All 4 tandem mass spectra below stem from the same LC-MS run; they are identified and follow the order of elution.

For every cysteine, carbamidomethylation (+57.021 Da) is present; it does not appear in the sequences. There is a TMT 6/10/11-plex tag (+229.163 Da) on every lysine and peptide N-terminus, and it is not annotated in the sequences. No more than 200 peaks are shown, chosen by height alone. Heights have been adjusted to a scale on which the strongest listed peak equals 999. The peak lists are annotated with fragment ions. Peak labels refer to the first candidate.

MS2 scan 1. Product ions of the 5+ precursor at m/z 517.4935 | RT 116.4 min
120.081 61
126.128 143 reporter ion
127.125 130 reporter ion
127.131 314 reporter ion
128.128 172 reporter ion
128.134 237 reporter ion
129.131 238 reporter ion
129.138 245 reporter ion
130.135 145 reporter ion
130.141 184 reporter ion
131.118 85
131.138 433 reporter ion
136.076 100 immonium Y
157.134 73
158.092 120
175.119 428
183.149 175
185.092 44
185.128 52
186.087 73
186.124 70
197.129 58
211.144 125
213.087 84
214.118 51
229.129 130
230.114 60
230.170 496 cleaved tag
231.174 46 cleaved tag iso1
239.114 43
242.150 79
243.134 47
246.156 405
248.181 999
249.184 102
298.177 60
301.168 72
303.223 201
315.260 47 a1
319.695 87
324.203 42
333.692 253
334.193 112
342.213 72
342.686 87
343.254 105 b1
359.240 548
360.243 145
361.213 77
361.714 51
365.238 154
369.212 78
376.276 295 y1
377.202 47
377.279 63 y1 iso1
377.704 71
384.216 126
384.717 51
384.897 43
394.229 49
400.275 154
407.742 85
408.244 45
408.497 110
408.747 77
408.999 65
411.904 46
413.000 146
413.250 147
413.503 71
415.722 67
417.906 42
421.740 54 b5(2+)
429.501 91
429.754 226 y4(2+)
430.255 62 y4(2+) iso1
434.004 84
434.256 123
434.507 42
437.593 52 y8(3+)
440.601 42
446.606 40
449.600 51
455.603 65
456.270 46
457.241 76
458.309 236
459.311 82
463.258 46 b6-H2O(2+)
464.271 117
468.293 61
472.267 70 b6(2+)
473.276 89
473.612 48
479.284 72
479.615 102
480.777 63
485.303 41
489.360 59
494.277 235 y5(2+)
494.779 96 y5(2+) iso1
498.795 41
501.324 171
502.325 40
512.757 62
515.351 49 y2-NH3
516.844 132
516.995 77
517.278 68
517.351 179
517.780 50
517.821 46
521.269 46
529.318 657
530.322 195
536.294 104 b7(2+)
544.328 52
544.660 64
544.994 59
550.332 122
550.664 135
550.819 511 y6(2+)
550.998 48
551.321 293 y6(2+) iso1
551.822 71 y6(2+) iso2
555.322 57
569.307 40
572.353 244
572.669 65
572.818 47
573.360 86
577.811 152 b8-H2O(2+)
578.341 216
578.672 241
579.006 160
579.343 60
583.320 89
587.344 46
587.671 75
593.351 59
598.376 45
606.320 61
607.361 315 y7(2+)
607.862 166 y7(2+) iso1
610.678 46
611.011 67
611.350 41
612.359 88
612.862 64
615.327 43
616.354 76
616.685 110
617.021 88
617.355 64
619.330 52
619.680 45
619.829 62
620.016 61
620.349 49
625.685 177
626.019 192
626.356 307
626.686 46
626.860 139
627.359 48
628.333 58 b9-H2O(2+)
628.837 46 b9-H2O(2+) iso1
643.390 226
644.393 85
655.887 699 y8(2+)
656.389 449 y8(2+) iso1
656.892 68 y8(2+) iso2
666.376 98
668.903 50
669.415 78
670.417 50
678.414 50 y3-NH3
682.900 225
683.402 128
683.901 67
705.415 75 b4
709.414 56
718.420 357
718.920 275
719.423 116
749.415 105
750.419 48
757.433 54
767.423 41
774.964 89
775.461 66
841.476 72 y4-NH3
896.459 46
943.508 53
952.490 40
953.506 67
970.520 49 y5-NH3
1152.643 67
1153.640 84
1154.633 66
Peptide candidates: {"LQAYHTQTTPLIEYYRK": "confident"}
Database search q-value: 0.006

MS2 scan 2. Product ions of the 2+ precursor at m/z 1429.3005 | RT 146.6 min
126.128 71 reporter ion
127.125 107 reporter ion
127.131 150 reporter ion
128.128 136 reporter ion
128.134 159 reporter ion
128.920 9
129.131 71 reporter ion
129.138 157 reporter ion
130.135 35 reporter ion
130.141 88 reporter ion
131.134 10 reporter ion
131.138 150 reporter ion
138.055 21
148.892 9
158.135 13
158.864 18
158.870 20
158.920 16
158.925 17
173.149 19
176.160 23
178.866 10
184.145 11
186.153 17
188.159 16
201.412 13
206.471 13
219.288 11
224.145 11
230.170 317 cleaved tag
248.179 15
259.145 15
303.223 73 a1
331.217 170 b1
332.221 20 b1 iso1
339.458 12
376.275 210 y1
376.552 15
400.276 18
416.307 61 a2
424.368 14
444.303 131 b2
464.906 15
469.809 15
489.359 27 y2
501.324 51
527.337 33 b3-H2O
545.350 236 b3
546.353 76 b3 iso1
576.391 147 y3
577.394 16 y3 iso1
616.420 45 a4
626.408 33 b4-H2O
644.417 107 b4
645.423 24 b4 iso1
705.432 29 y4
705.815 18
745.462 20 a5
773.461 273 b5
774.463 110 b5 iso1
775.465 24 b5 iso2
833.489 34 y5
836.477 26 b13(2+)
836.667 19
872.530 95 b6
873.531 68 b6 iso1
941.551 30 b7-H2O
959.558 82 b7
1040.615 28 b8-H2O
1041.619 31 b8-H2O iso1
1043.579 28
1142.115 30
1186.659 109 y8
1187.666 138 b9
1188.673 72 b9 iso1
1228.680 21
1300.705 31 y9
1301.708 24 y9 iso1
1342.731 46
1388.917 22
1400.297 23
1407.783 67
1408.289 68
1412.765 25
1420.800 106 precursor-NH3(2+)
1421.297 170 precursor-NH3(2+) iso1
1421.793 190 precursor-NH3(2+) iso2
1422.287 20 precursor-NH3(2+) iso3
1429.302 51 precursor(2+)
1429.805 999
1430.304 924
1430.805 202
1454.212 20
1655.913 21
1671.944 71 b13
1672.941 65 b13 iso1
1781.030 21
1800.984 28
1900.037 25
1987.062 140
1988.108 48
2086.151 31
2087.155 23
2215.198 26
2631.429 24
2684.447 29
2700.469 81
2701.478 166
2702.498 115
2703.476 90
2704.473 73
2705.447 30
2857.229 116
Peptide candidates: {"TLTVEVSVETIRNPQQQESLK": "confident"}
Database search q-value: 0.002

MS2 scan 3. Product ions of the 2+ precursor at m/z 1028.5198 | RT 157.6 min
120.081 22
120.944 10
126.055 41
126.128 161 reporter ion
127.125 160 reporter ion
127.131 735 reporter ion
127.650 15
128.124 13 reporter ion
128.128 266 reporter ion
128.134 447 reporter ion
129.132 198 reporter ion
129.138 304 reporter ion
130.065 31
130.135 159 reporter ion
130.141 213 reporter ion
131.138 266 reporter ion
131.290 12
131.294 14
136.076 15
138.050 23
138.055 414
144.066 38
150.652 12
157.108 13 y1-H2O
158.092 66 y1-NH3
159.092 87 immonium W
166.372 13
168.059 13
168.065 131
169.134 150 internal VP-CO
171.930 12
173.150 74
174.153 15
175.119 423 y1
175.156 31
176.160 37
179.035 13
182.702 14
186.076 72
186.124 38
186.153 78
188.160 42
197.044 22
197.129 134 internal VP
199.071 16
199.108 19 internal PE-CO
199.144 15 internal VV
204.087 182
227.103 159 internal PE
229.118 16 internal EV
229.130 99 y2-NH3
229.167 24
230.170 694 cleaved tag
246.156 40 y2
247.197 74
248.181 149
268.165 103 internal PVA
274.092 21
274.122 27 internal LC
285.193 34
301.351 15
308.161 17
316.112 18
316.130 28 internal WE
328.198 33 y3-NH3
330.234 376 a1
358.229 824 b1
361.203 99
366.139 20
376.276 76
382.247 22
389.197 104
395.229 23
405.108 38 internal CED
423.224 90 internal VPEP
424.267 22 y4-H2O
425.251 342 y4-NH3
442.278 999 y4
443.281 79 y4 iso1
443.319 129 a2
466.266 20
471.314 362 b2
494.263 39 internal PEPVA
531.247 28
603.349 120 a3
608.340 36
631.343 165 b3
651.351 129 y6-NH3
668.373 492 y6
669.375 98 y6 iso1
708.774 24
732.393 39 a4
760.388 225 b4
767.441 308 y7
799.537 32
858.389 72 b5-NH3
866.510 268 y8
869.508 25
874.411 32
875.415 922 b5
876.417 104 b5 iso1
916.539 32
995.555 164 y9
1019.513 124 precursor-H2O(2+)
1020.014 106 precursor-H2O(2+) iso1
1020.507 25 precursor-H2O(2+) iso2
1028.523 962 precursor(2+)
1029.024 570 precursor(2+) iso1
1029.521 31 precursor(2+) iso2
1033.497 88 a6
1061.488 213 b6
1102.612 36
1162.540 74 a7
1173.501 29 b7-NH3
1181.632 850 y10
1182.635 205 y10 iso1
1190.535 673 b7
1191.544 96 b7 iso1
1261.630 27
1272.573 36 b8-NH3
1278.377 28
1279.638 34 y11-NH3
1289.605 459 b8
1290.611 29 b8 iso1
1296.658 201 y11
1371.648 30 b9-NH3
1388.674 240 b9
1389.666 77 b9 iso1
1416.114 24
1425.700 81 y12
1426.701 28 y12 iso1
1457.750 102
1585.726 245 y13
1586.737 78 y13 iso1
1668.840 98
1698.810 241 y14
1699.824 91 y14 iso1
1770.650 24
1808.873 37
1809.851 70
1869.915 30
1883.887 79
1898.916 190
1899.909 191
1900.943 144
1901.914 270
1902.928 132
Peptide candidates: {"QLCEDWEVVPEPVAR": "confident"}
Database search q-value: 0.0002

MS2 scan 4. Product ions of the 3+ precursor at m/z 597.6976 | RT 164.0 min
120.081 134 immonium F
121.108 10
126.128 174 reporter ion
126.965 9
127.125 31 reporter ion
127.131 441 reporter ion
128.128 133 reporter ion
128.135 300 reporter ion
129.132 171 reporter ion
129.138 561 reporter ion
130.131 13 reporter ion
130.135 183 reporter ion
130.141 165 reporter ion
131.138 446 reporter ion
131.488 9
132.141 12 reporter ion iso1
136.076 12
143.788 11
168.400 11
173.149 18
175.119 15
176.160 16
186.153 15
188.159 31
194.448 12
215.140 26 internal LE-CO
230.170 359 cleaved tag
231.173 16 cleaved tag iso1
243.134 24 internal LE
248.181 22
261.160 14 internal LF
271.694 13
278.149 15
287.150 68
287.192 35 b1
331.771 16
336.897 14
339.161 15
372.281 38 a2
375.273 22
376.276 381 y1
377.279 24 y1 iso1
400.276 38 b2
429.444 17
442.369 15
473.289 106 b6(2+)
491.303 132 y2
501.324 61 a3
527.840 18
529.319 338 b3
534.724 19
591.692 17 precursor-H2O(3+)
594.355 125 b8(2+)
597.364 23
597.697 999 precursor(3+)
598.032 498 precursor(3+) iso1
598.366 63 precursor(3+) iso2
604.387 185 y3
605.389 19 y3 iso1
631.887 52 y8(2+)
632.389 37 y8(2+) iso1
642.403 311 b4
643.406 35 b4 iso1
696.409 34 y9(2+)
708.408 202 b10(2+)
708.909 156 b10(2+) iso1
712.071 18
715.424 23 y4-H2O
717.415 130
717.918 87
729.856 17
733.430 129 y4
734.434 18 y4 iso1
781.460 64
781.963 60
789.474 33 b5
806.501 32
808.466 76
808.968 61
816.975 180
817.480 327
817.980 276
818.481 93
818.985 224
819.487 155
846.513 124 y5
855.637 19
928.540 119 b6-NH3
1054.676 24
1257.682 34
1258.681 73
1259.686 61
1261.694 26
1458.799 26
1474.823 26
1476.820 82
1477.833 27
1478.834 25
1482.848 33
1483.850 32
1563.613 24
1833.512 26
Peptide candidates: {"GLELFRLELDK": "confident"}
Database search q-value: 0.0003

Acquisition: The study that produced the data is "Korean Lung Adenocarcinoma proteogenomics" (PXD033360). Organism: Homo sapiens. Conditions of this sample: material: lung tissue; clinical group: never-smoker lung adenocarcinoma without EGFR or ALK alteration; extract: tryptic peptides, high-pH reversed-phase fraction, global proteome; fraction: 19. The enzyme used for digestion was trypsin. Fragmentation was carried out by HCD, with Q Exactive as the instrument.